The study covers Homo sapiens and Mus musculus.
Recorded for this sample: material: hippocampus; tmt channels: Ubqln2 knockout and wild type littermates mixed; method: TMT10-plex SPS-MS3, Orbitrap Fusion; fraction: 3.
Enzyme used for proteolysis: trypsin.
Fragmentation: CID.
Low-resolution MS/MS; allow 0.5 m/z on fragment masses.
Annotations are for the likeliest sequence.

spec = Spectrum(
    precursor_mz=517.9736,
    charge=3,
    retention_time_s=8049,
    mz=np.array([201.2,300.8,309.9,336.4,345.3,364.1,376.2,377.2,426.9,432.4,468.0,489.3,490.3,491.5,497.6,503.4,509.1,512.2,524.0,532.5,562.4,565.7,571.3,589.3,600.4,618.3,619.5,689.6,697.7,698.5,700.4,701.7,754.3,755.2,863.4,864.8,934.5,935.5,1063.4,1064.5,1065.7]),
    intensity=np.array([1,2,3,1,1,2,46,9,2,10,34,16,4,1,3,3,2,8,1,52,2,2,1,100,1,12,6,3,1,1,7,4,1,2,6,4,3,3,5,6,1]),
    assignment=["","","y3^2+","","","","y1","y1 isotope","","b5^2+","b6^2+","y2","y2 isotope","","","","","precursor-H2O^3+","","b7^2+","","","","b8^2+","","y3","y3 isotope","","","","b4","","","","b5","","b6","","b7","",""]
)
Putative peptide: (tmt)-DIIEYAELK(tmt) (almost certain)
Mods: a TMT 6/10/11-plex tag on the N-terminus and a TMT 6/10/11-plex tag on K9
Elemental formula: C66[13C]8H120N12[15N]2O21
Share of listed intensity explained: 86%
Residues whose order the peaks leave open: D1-E4